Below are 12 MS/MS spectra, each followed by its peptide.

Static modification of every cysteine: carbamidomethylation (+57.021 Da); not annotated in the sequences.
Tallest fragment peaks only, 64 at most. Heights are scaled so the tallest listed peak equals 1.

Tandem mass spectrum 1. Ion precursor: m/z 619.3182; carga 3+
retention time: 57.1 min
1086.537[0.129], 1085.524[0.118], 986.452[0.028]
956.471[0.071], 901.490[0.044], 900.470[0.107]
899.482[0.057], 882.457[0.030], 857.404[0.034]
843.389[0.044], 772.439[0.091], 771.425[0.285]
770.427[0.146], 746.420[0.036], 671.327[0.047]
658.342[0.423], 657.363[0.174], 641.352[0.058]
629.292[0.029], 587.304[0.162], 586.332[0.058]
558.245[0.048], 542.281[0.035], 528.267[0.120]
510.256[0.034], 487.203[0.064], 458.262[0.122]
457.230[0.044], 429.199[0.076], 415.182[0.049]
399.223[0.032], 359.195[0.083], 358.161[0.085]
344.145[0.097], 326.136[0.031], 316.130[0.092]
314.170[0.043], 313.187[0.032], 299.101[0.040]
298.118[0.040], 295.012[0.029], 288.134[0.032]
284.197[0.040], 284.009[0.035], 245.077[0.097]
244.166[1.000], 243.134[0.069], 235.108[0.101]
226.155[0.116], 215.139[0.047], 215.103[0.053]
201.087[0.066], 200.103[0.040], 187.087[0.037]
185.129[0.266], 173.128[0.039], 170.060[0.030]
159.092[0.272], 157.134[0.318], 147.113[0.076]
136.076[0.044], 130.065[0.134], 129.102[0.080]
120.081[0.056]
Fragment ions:
| m/z | ion |
|---|---|
| 147.113 | y1 +K |
| 244.166 | y2 +P |
| 359.195 | y3 +D |
| 458.262 | y4 +V |
| 587.304 | y5 +Q[+0.9840] |
| 658.342 | y6 +A |
| 771.425 | y7 +I |
| 900.470 | y8 +E |
| 1086.537 | y9 +W |
| 185.129 | b2 +AL |
| 284.197 | b3 +V |
| 399.223 | b4 +D |
| 528.267 | b5 +E |
| 641.352 | b6 +L |
| 956.471 | b8 +EW |
| 1085.524 | b9 +E |
| 129.102 | y1-H2O |
| 226.155 | y2-H2O |
| 882.457 | y8-H2O |
| 510.256 | b5-H2O |
| 157.134 | a2 |
| 201.087 | internal AQ[+0.9840] |
| 215.103 | internal VD |
| 215.139 | internal EL-CO |
| 243.134 | internal EL |
| 245.077 | internal DE |
| 288.134 | internal EW-CO |
| 298.118 | internal EW-H2O |
| 314.170 | internal EIA |
| 316.130 | internal EW |
| 326.136 | internal VDE-H2O |
| 344.145 | internal VDE |
| 358.161 | internal DEL |
| 415.182 | internal AQ[+0.9840]VD |
| 457.230 | internal LVDE |
| 487.203 | internal DELE |
| 159.092 | immonium W |
Proposed sequence: ALVDELEWEIAQ[+0.9840]VDPK - very high

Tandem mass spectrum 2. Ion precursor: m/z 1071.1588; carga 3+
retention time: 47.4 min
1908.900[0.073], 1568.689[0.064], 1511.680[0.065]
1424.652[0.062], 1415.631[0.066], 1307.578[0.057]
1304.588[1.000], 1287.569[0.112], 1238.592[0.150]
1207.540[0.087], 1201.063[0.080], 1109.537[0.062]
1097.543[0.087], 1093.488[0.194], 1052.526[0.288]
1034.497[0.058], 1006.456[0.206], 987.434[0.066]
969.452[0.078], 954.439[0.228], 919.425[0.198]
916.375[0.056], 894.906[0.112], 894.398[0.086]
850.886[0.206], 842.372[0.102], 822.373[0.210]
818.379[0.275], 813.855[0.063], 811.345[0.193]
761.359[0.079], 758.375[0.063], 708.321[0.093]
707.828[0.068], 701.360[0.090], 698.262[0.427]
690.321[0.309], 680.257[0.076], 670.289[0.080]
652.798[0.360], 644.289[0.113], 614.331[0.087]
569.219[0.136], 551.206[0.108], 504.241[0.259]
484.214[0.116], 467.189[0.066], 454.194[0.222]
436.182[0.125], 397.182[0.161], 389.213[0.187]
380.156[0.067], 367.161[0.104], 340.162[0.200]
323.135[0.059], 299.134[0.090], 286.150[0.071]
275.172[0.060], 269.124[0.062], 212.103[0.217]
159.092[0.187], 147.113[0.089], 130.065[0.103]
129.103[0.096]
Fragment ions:
| m/z | ion |
|---|---|
| 147.113 | y1 +K |
| 275.172 | y2 +Q |
| 389.213 | y3 +N |
| 504.241 | y4 +D |
| 690.321 | y5 +W |
| 761.359 | y6 +A |
| 818.379 | y7 +G |
| 919.425 | y8 +T |
| 1006.456 | y9 +S |
| 1093.488 | y10 +S |
| 1207.540 | y11 +N |
| 1304.588 | y12 +P |
| 652.798 | y12(2+) |
| 822.373 | y15(2+) +PNQ |
| 850.886 | y16(2+) +G |
| 894.398 | y17(2+) +S |
| 987.434 | y18(2+) +W |
| 1201.063 | y22(2+) |
| 367.161 | b4 |
| 454.194 | b5 +S |
| 569.219 | b6 +D |
| 698.262 | b7 +E |
| 811.345 | b8 +L |
| 1052.526 | b10 +KI |
| 1109.537 | b11 +G |
| 1238.592 | b12 +E |
| 1424.652 | b13 +W |
| 954.439 | b18(2+) |
| 129.103 | y1-H2O |
| 1287.569 | y12-NH3 |
| 644.289 | y12-NH3(2+) |
| 1415.631 | y13-NH3 |
| 707.828 | y13-H2O(2+) |
| 708.321 | y13-NH3(2+) |
| 813.855 | y15-NH3(2+) |
| 842.372 | y16-NH3(2+) |
| 436.182 | b5-H2O |
| 551.206 | b6-H2O |
| 680.257 | b7-H2O |
| 212.103 | internal PN |
| 269.124 | internal GPN |
| 299.134 | internal PNS |
| 340.162 | internal PNQ |
| 397.182 | internal GPNQ |
| 159.092 | immonium W |
| 894.906 | y17(2+) 13C |
Proposed sequence: [-17.0265]-QPTGSDELKIGEWSGPNQPNSSTGAWDNQK - very high

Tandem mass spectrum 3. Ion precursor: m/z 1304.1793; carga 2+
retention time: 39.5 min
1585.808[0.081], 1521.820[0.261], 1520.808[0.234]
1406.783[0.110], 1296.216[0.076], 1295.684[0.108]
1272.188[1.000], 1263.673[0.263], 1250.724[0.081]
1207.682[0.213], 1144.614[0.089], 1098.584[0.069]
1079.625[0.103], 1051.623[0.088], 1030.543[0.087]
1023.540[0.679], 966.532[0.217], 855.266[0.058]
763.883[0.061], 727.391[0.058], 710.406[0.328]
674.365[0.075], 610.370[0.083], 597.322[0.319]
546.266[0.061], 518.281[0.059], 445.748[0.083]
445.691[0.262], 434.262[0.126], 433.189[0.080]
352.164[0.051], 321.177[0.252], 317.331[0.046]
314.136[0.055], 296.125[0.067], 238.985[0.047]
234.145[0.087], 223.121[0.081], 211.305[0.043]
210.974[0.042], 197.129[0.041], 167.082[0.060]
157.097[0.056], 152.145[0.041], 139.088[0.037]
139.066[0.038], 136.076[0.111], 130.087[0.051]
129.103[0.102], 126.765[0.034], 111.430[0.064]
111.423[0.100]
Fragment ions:
| m/z | ion |
|---|---|
| 234.145 | y2 +SK |
| 321.177 | y3 +S |
| 434.262 | y4 +L |
| 597.322 | y5 +Y |
| 710.406 | y6 +L |
| 1023.540 | y9 +PSE |
| 433.189 | b3 +M[+15.9949]RE |
| 546.266 | b4 +I |
| 674.365 | b5 +K |
| 1030.543 | b8 +NEL |
| 129.103 | y1-H2O |
| 130.087 | y1-NH3 |
| 610.370 | b5-CH4SO |
| 966.532 | b8-CH4SO |
| 1079.625 | b9-CH4SO |
| 1207.682 | b10-CH4SO |
| 1406.783 | b12-CH4SO |
| 727.391 | b12-NH3(2+) |
| 1295.684 | parent-NH3(2+) |
| 296.125 | internal PSE-H2O |
| 314.136 | internal PSE |
| 136.076 | immonium Y |
Proposed sequence: M[+15.9949]REIKNELLQAQNPSELYLSSK - high

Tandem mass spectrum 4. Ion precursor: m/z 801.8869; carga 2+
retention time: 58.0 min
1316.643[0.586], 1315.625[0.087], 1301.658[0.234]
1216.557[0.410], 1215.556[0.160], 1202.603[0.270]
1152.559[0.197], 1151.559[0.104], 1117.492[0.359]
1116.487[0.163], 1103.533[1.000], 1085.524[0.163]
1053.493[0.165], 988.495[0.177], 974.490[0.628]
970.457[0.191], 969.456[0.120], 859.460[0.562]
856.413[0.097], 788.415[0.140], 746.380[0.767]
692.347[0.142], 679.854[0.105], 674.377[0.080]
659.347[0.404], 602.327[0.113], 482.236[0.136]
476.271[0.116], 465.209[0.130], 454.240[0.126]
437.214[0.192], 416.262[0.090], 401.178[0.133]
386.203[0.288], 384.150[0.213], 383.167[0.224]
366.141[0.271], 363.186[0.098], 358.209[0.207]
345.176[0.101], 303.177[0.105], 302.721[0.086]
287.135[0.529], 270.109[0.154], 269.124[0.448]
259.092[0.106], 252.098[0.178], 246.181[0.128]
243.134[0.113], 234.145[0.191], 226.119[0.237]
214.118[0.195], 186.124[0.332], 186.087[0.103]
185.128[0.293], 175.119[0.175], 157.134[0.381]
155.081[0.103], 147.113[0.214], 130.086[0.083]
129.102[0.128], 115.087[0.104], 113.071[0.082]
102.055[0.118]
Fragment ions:
| m/z | ion |
|---|---|
| 175.119 | y1 +R |
| 303.177 | y2 +Q |
| 416.262 | y3 +L |
| 602.327 | y5 +GE |
| 659.347 | y6 +G |
| 746.380 | y7 +S |
| 859.460 | y8 +L |
| 974.490 | y9 +D |
| 1103.533 | y10 +E |
| 1202.603 | y11 +V |
| 1316.643 | y12 +N |
| 287.135 | b2 +ER[+0.9840] |
| 401.178 | b3 +N |
| 1085.524 | y10-H2O |
| 269.124 | b2-H2O |
| 270.109 | b2-NH3 |
| 383.167 | b3-H2O |
| 384.150 | b3-NH3 |
| 482.236 | b4-H2O |
| 102.055 | a1 |
| 186.124 | internal NV-CO |
| 214.118 | internal NV |
| 243.134 | internal EL |
Proposed sequence: ER[+0.9840]NVEDLSGGELQR - very high
Likely interfering peptide: ATNVVM[+15.9949]NYSEIESK, charge 2, m/z 800.88; its peaks: y1 147.113, y2 234.145, y3 363.186, b4 386.203, y4 476.271, y6 692.347, y8 969.456, y9 1116.487, y10 1215.556

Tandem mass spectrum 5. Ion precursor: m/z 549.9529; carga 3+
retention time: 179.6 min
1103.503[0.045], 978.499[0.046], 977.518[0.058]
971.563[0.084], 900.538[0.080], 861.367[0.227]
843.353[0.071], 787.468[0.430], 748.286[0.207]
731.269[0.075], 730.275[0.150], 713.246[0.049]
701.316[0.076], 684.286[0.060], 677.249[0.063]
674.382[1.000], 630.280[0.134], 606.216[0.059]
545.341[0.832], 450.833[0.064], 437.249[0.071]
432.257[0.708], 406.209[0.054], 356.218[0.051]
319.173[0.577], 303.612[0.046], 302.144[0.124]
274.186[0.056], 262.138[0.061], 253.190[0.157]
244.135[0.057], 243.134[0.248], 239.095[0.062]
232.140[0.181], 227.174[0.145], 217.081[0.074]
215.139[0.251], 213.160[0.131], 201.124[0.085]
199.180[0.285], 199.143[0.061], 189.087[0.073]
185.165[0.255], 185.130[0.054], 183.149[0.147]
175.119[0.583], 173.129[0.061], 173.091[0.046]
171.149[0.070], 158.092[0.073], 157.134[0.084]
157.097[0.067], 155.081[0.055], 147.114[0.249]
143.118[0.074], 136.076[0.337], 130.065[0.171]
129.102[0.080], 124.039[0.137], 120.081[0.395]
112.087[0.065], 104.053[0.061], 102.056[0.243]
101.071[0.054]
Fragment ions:
| m/z | ion |
|---|---|
| 175.119 | y1 +R |
| 232.140 | y2 +G |
| 319.173 | y3 +S |
| 432.257 | y4 +L |
| 545.341 | y5 +I |
| 674.382 | y6 +E |
| 787.468 | y7 +I |
| 900.538 | y8 +I |
| 606.216 | b6 |
| 677.249 | b7 +A |
| 748.286 | b8 +A |
| 861.367 | b9 +I |
| 1103.503 | b11 +IE |
| 158.092 | y1-NH3 |
| 302.144 | y3-NH3 |
| 730.275 | b8-H2O |
| 731.269 | b8-NH3 |
| 157.134 | internal AI-CO |
| 173.129 | internal LS-CO |
| 185.130 | internal AI |
| 199.180 | internal II-CO |
| 201.124 | internal LS |
| 215.139 | internal IE-CO |
| 227.174 | internal II |
| 243.134 | internal IE |
| 356.218 | internal IIE |
| 102.056 | immonium E |
| 104.053 | immonium M |
| 112.087 | immonium R-NH3 |
Proposed sequence: GM[+15.9949]GTNEAAIIEILSGR - very high

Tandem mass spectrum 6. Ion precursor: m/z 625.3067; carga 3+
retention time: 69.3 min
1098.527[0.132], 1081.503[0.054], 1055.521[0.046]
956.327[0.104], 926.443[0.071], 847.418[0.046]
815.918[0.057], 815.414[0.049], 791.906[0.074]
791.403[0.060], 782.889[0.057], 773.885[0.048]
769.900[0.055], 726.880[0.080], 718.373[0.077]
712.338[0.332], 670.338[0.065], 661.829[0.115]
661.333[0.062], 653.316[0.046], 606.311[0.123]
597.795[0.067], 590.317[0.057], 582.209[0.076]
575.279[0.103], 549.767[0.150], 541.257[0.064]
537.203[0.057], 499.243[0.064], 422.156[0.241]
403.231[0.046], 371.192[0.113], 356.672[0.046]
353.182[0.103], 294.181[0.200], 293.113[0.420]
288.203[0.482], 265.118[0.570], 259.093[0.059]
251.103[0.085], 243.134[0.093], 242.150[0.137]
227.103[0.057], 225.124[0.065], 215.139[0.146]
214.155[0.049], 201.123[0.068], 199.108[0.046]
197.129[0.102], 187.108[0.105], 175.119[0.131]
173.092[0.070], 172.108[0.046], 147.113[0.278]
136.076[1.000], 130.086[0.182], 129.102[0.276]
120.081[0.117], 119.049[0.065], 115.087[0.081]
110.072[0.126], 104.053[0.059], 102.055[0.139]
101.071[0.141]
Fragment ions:
| m/z | ion |
|---|---|
| 175.119 | y1 +R |
| 288.203 | y2 +L |
| 403.231 | y3 +D |
| 575.279 | y5 +GD |
| 712.338 | y6 +H |
| 356.672 | y6(2+) |
| 926.443 | y8 +GR[+0.9840] |
| 499.243 | y9(2+) +A |
| 1098.527 | y10 +T |
| 549.767 | y10(2+) |
| 606.311 | y11(2+) +I |
| 670.338 | y12(2+) +Q |
| 726.880 | y13(2+) +L |
| 791.403 | y14(2+) +E |
| 293.113 | b2 +YE |
| 422.156 | b3 +E |
| 1081.503 | y10-NH3 |
| 541.257 | y10-NH3(2+) |
| 597.795 | y11-NH3(2+) |
| 661.333 | y12-H2O(2+) |
| 661.829 | y12-NH3(2+) |
| 718.373 | y13-NH3(2+) |
| 782.889 | y14-NH3(2+) |
| 847.418 | y15-NH3(2+) |
| 265.118 | a2 |
| 173.092 | internal TA |
| 197.129 | internal IT-H2O |
| 214.155 | internal LQ-CO |
| 215.139 | internal IT |
| 225.124 | internal EL-H2O |
| 242.150 | internal LQ |
| 243.134 | internal EL |
| 259.093 | internal EE |
| 353.182 | internal ELQ-H2O |
| 371.192 | internal ELQ |
| 101.071 | immonium Q |
| 102.055 | immonium E |
| 110.072 | immonium H |
| 136.076 | immonium Y |
| 791.906 | y14(2+) 13C |
Proposed sequence: YEELQITAGR[+0.9840]HGDDLR - very high

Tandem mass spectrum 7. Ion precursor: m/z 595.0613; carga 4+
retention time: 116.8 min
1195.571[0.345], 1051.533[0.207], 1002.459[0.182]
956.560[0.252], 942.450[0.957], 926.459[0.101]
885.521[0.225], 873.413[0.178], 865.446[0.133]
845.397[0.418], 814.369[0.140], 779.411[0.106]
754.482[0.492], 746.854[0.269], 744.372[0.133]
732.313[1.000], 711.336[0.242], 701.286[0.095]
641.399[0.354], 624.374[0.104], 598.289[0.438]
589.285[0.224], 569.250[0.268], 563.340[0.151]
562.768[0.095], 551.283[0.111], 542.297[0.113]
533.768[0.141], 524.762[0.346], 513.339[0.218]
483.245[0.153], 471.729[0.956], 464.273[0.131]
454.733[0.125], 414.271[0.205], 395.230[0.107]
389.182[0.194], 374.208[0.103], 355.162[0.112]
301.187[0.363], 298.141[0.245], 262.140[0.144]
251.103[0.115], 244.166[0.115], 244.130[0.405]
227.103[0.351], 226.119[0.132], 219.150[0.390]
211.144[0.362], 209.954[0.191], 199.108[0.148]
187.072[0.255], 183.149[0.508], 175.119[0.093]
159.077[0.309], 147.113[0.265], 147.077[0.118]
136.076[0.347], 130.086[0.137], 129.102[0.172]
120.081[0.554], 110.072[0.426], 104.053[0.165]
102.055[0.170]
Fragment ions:
| m/z | ion |
|---|---|
| 147.113 | y1 +K |
| 244.166 | y2 +P |
| 301.187 | y3 +G |
| 414.271 | y4 +L |
| 513.339 | y5 +V |
| 641.399 | y6 +Q |
| 754.482 | y7 +L |
| 885.521 | y8 +M |
| 956.560 | y9 +A |
| 464.273 | b4 |
| 563.340 | b5 +V |
| 779.411 | b7 +SE |
| 454.733 | b8(2+) +E |
| 483.245 | b9(2+) +G |
| 533.768 | b10(2+) +T |
| 1195.571 | b11 +E |
| 598.289 | b11(2+) |
| 711.336 | b13(2+) +PE |
| 746.854 | b14(2+) +A |
| 744.372 | b21(3+) |
| 129.102 | y1-H2O |
| 130.086 | y1-NH3 |
| 624.374 | y6-NH3 |
| 524.762 | b10-H2O(2+) |
| 589.285 | b11-H2O(2+) |
| 298.141 | internal PEA |
| 102.055 | immonium E |
| 104.053 | immonium M |
| 110.072 | immonium H |
Proposed sequence: ARVHVSEEGTEPEAMLQVLGPK - very high

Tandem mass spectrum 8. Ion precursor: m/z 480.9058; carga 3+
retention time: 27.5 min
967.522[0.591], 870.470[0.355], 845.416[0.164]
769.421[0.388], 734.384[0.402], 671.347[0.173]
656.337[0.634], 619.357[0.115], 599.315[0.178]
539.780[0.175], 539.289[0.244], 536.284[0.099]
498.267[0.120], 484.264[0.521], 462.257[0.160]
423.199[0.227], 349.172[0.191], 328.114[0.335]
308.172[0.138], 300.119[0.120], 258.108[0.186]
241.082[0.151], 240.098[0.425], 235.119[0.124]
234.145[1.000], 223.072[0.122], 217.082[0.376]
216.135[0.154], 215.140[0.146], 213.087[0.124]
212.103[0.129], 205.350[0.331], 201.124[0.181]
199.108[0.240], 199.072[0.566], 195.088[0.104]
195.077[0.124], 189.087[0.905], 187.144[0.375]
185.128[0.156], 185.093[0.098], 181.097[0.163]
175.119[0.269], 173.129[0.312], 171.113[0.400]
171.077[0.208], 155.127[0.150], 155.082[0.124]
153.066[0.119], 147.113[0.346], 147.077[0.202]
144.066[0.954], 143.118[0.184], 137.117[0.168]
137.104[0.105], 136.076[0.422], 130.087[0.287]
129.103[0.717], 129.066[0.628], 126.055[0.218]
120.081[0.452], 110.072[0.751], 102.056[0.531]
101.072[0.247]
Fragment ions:
| m/z | ion |
|---|---|
| 147.113 | y1 +K |
| 234.145 | y2 +S |
| 349.172 | y3 +D |
| 462.257 | y4 +L |
| 599.315 | y5 +H |
| 656.337 | y6 +G |
| 769.421 | y7 +L |
| 870.470 | y8 +T |
| 967.522 | y9 +P |
| 484.264 | y9(2+) |
| 217.082 | b2 +DT |
| 129.103 | y1-H2O |
| 130.087 | y1-NH3 |
| 216.135 | y2-H2O |
| 539.289 | y10-H2O(2+) |
| 539.780 | y10-NH3(2+) |
| 199.072 | b2-H2O |
| 328.114 | b3-H2O |
| 189.087 | a2 |
| 143.118 | internal LG-CO |
| 171.113 | internal LG |
| 181.097 | internal PT-H2O |
| 187.144 | internal TL-CO |
| 195.088 | internal GH |
| 199.108 | internal PT |
| 215.140 | internal TL |
| 240.098 | internal EQ-H2O |
| 258.108 | internal EQ |
| 308.172 | internal LGH |
| 423.199 | internal GHLD |
| 619.357 | internal PTLGHL |
| 101.072 | immonium Q |
| 102.056 | immonium E |
| 110.072 | immonium H |
Proposed sequence: DTEQPTLGHLDSK - very high

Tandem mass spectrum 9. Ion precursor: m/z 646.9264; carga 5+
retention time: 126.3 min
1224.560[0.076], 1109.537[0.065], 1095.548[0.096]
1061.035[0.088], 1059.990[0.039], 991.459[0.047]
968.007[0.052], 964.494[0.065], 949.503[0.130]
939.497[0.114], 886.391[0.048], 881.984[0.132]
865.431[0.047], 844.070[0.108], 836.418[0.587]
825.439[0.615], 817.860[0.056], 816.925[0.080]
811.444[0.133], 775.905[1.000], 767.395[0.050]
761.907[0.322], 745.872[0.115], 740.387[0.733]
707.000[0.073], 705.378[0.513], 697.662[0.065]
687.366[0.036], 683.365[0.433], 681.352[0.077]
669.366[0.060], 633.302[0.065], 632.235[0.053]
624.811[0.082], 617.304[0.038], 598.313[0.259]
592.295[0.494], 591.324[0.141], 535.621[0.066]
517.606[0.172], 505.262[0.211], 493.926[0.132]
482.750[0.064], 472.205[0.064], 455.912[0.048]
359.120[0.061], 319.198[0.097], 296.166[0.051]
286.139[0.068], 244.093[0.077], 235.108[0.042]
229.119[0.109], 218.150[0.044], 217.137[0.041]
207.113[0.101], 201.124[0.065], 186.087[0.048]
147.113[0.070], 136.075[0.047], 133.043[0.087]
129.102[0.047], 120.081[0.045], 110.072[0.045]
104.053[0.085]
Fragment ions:
| m/z | ion |
|---|---|
| 147.113 | y1 +K |
| 218.150 | y2 +A |
| 319.198 | y3 +T |
| 505.262 | y5 +GE |
| 592.295 | y6 +S |
| 705.378 | y7 +L |
| 836.418 | y8 +M |
| 949.503 | y9 +I |
| 1109.537 | y10 +C |
| 1224.560 | y11 +D |
| 598.313 | b11(2+) |
| 683.365 | b13(2+) +VA |
| 455.912 | b13(3+) |
| 740.387 | b14(2+) +N |
| 493.926 | b14(3+) |
| 775.905 | b15(2+) +A |
| 517.606 | b15(3+) |
| 825.439 | b16(2+) +V |
| 881.984 | b17(2+) +L |
| 939.497 | b18(2+) +D |
| 968.007 | b19(2+) +G |
| 1061.035 | b21(2+) +AD |
| 129.102 | y1-H2O |
| 201.124 | y2-NH3 |
| 687.366 | y7-H2O |
| 767.395 | b15-NH3(2+) |
| 816.925 | b16-NH3(2+) |
| 186.087 | internal AN |
| 229.119 | internal LD |
| 244.093 | internal DGA |
| 286.139 | internal DVA |
| 359.120 | internal DGAD |
| 104.053 | immonium M |
| 133.043 | immonium C(cam) |
Proposed sequence: KPRPTRAEGSDVANAVLDGADCIMLSGETAK as its M+1 isotope - high

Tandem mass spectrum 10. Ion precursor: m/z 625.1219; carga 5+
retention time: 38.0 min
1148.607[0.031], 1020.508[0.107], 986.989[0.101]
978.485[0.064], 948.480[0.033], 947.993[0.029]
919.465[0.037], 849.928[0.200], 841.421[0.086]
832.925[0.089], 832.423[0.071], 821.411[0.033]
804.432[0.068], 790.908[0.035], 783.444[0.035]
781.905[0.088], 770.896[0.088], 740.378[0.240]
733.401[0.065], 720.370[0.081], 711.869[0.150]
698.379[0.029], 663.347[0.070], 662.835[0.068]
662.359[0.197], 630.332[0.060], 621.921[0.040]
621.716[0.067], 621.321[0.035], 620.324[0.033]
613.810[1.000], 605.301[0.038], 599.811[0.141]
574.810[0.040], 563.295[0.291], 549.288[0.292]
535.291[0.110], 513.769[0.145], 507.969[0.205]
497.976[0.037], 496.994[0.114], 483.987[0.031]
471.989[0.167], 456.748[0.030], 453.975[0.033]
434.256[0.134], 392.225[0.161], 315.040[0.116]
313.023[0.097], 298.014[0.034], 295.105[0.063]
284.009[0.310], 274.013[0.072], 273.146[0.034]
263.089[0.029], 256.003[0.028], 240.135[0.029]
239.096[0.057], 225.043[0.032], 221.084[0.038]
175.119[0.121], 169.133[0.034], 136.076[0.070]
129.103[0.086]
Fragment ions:
| m/z | ion |
|---|---|
| 175.119 | y1 +R |
| 434.256 | y3 +MK |
| 563.295 | y4 +E |
| 662.359 | y5 +V |
| 733.401 | y6 +A |
| 804.432 | y7 +A |
| 919.465 | y8 +D |
| 1020.508 | y9 +T |
| 1148.607 | y10 +K |
| 574.810 | y10(2+) |
| 720.370 | y12(2+) +YQ |
| 770.896 | y13(2+) +T |
| 821.411 | y14(2+) +T |
| 849.928 | y15(2+) +G |
| 947.993 | y17(2+) +PV |
| 783.444 | b6 |
| 392.225 | b6(2+) |
| 456.748 | b7(2+) +E |
| 513.769 | b8(2+) +N |
| 549.288 | b9(2+) +A |
| 613.810 | b10(2+) +E |
| 711.869 | b12(2+) +PV |
| 740.378 | b13(2+) +G |
| 790.908 | b14(2+) +T |
| 841.421 | b15(2+) +T |
| 986.989 | b17(2+) +YQ |
| 273.146 | y4-H2O(2+) |
| 630.332 | y11-NH3(2+) |
| 605.301 | b10-NH3(2+) |
| 781.905 | b14-H2O(2+) |
| 832.423 | b15-H2O(2+) |
| 832.925 | b15-NH3(2+) |
| 978.485 | b17-NH3(2+) |
| 621.321 | parent-H2O(5+) |
| 136.076 | immonium Y |
Proposed sequence: LRLREDENAEPVGTTYQKTDAAVEMKR as its M+1 isotope - high

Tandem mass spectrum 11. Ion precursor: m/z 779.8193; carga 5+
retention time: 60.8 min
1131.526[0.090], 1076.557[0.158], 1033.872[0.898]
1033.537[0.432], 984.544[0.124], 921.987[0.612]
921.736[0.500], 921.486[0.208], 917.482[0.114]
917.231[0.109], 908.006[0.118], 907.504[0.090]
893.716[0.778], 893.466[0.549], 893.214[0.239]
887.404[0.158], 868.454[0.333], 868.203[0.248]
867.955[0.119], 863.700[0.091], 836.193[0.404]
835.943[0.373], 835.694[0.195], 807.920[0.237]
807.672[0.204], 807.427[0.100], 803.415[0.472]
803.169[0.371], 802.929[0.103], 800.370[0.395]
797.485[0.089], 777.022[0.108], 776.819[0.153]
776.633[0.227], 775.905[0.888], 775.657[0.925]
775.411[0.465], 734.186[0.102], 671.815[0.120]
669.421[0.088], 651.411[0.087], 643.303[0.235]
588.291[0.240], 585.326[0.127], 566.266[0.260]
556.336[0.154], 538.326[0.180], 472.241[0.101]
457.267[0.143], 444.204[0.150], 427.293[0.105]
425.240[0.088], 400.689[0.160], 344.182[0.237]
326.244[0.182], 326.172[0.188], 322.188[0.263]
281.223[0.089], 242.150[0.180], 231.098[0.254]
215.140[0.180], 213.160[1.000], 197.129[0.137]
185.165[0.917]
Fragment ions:
| m/z | ion |
|---|---|
| 322.188 | y2 +FR |
| 588.291 | y4 +HE |
| 800.370 | y6 +PD |
| 400.689 | y6(2+) |
| 887.404 | y7 +S |
| 444.204 | y7(2+) |
| 1131.526 | y9 +PF |
| 566.266 | y9(2+) |
| 643.303 | y11(2+) +PG |
| 671.815 | y12(2+) +G |
| 1033.537 | y27(3+) |
| 213.160 | b2 +VL |
| 326.244 | b3 +L |
| 427.293 | b4 +T |
| 556.336 | b5 +E |
| 669.421 | b6 +L |
| 797.485 | b7 +Q |
| 538.326 | b5-H2O |
| 651.411 | b6-H2O |
| 185.165 | a2 |
| 326.172 | internal LTE-H2O |
| 344.182 | internal LTE |
| 457.267 | internal LLTE |
| 472.241 | internal TELQ |
| 1033.872 | y27(3+) 13C |
Proposed sequence: VLLTELQPDTTYIVRVRMLTPLGPGPFSPDHEFR - high

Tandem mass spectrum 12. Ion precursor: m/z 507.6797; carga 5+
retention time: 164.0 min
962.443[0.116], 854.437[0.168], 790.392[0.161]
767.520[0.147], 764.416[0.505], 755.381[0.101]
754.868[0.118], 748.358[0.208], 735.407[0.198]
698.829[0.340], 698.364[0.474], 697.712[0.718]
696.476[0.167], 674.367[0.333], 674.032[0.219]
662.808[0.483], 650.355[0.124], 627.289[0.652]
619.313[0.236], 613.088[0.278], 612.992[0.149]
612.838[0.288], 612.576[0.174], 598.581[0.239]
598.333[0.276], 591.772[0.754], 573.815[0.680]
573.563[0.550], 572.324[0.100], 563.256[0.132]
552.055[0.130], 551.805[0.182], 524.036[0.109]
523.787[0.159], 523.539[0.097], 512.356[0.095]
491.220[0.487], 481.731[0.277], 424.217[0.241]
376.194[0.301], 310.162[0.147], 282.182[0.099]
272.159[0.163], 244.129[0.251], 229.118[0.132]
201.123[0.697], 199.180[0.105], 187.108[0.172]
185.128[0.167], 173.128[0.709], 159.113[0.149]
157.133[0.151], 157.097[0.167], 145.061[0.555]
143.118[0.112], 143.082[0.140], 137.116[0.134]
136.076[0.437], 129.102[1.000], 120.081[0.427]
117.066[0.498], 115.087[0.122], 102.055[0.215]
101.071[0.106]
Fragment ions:
| m/z | ion |
|---|---|
| 376.194 | y3 +NSR |
| 491.220 | y4 +N[+0.9840] |
| 619.313 | y5 +K |
| 310.162 | y5(2+) |
| 748.358 | y6 +E |
| 424.217 | y7(2+) +V |
| 962.443 | y8 +D |
| 481.731 | y8(2+) |
| 563.256 | y9(2+) +Y |
| 591.772 | y10(2+) +G |
| 627.289 | y11(2+) +A |
| 662.808 | y12(2+) +A |
| 754.868 | y14(2+) +LA |
| 790.392 | y15(2+) +A |
| 854.437 | y16(2+) +K |
| 650.355 | y18(3+) +LK |
| 674.032 | y19(3+) +A |
| 697.712 | y20(3+) +A |
| 735.407 | y21(3+) +L |
| 764.416 | y22(3+) +S |
| 145.061 | b2 +SG |
| 244.129 | b3 +V |
| 117.066 | a2 |
| 115.087 | internal AA-CO |
| 129.102 | internal GV-CO |
| 143.082 | internal AA |
| 157.097 | internal GV |
| 157.133 | internal LA-CO |
| 159.113 | internal VS-CO |
| 173.128 | internal SL-CO |
| 185.128 | internal LA |
| 187.108 | internal VS |
| 201.123 | internal SL |
| 229.118 | internal VE |
| 272.159 | internal SLA |
| 102.055 | immonium E |
| 136.076 | immonium Y |
| 674.367 | y19(3+) 13C |
Proposed sequence: SGVSLAALKKALAAAGYDVEKN[+0.9840]NSR - high / SGVSLAALKKALAAAGYDVEKNN[+0.9840]SR - very low
Too few site-determining ions to place the modification firmly.

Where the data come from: The sample is from Homo sapiens. Protease for the digest: trypsin. MS2 fragmentation method: HCD.